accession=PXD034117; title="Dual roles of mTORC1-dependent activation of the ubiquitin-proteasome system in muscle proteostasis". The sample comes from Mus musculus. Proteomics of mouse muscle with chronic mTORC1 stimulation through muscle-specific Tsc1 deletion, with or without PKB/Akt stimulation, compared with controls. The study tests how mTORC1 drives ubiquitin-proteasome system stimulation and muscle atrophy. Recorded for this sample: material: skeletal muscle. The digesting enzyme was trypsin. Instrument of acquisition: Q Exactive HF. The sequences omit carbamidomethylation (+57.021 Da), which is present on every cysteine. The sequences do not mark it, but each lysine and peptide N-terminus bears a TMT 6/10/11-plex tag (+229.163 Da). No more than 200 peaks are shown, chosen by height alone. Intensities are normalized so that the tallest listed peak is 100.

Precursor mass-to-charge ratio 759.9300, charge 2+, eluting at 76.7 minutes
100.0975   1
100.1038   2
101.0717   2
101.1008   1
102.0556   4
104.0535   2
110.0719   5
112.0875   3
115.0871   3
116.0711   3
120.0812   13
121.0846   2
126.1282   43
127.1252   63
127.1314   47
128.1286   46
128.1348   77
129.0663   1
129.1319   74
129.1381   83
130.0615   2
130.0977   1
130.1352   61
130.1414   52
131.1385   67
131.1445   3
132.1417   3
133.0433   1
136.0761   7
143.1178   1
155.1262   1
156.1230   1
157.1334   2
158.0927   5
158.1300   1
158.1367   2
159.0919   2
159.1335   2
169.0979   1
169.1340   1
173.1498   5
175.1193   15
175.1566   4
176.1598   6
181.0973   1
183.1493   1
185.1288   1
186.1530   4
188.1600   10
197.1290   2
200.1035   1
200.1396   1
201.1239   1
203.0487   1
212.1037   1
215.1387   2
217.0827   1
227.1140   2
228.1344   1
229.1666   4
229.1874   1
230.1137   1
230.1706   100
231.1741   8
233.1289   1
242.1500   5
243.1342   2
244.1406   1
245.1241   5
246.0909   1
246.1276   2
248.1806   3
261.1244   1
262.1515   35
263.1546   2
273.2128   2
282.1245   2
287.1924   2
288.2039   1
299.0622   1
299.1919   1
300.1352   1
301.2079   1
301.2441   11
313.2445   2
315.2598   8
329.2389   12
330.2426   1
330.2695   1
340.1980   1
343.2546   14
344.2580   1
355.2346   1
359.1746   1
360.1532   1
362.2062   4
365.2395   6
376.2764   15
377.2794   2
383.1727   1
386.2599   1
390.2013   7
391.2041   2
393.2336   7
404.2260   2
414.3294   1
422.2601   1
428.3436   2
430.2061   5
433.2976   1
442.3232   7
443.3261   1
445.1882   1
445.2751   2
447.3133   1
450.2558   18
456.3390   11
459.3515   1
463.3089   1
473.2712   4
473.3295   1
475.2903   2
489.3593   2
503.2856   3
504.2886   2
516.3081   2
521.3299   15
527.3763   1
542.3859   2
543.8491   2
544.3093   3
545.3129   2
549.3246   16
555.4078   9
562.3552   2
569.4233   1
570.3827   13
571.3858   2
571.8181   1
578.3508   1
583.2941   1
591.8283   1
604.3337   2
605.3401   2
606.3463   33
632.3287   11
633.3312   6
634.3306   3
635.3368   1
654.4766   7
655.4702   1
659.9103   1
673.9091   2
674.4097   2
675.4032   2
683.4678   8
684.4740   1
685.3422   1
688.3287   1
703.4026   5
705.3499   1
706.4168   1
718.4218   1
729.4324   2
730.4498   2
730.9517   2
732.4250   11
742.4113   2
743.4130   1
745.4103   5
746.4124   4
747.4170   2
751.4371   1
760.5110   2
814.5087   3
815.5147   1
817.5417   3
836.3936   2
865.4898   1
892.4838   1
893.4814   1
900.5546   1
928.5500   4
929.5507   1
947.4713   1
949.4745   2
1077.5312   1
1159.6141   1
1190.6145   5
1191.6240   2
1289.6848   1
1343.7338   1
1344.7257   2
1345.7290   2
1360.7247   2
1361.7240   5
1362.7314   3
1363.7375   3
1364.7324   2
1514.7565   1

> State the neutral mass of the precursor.
Taking the proton mass 1.00728 off the m/z and then multiplying by 2 gives 1517.845 Da.

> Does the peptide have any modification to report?
No, none.

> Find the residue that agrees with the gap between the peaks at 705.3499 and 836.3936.
The peaks are 131.0437 apart, matching methionine (M) with residue mass 131.0405.

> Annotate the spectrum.
Q immonium 101.0717
M immonium 104.0535
R-NH3 immonium 112.0875
reporter ion 126.1282
reporter ion 127.1252
reporter ion 127.1314
reporter ion 128.1286
reporter ion 128.1348
reporter ion 129.1319
reporter ion 129.1381
reporter ion 130.1352
reporter ion 130.1414
reporter ion 131.1385
reporter ion 131.1445
reporter ion M+1 132.1417
y1-NH3 158.0927
y1 175.1193
cleaved tag 230.1706
cleaved tag M+1 231.1741
y2-H2O 244.1406
y2-NH3 245.1241
y2-NH3 M+1 246.1276
y2 262.1515
y2 M+1 263.1546
a1 301.2441
b1 329.2389
b1 M+1 330.2426
int(LQL) 355.2346
int(LMN) 359.1746
y3-NH3 360.1532
a2 414.3294
b2 442.3232
b2 M+1 443.3261
a3 542.3859
b3 570.3827
b3 M+1 571.3858
a4 655.4702
b4 683.4678
b4 M+1 684.4740
y6-NH3 688.3287
y6 705.3499
b5 814.5087
b5 M+1 815.5147
y7 836.3936
a6 900.5546
b6 928.5500
b6 M+1 929.5507
y8 949.4745
y9 1077.5312
y10 1190.6145
y10 M+1 1191.6240

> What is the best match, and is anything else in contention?
VLQLMNLTDSR
Estimated confidence: 0.99
Other contenders: nothing close

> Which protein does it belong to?
Exportin-7 (Xpo7, Q9EPK7), residues 527 to 537.

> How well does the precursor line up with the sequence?
Calculated m/z 759.9292 implies an error of +1.0 ppm.

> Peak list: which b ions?
b1, b2, b3, b4, b5 and b6.

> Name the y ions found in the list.
y1, y2, y6, y7, y8, y9 and y10.